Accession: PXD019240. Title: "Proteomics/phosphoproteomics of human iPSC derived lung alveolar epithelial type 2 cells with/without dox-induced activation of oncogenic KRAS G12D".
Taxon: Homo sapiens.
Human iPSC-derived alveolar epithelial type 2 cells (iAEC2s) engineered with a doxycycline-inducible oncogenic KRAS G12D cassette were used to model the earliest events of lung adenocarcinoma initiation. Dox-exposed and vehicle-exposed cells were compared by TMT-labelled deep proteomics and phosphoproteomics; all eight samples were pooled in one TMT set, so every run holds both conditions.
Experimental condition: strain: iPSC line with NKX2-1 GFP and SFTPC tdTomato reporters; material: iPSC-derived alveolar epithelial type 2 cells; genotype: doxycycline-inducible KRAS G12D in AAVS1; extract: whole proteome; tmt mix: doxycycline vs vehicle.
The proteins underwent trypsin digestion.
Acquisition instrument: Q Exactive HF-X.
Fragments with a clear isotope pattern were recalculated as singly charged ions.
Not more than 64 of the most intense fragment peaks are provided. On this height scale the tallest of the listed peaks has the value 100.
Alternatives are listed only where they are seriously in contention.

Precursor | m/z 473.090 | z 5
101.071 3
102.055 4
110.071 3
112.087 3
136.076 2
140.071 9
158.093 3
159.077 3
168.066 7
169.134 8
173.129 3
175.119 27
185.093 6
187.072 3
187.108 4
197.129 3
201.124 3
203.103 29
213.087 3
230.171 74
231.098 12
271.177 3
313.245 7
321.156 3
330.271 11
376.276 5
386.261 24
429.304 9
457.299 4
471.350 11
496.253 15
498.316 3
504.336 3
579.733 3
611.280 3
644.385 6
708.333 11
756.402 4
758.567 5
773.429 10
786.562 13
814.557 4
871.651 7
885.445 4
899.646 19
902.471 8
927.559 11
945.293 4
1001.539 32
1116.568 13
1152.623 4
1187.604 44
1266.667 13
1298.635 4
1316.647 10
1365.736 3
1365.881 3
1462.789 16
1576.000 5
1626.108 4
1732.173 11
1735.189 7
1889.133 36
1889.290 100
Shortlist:
* IK[TMT6plex]AK[TMT6plex]PVNSK[TMT6plex]PDSAYR (99%)
Modifications: a TMT 6/10/11-plex tag on K2, a TMT 6/10/11-plex tag on K4 and a TMT 6/10/11-plex tag on K9
Molecular formula: C98[13C]12H184N25[15N]3O28
Calculated mass: 2360.4148 Da
Cleavages seen: 9 of 14
Protein match: Fatty acid CoA ligase Acsl3 (ACSL3, O95573)
Position in protein: 55-69
Precursor neutral mass: 2360.414 Da
Annotation: 175.119 [y1+ +R]; 496.253 [y4+ +SAY]; 611.280 [y5+ +D]; 708.333 [y6+ +P]; 1152.623 [y8+ +SK[TMT6plex]]; 1266.667 [y9+ +N]; 1365.736 [y10+ +V]; 1462.789 [y11+ +P]; 471.350 [b2+ +IK[TMT6plex]]; 899.646 [b4+ +AK[TMT6plex]]; 158.093 [y1-NH3+]; 321.156 [y2-NH3+]; 871.651 [a4+]; 112.087 [R-NH3 immonium]; 136.076 [Y immonium]; 230.171 [whole tag]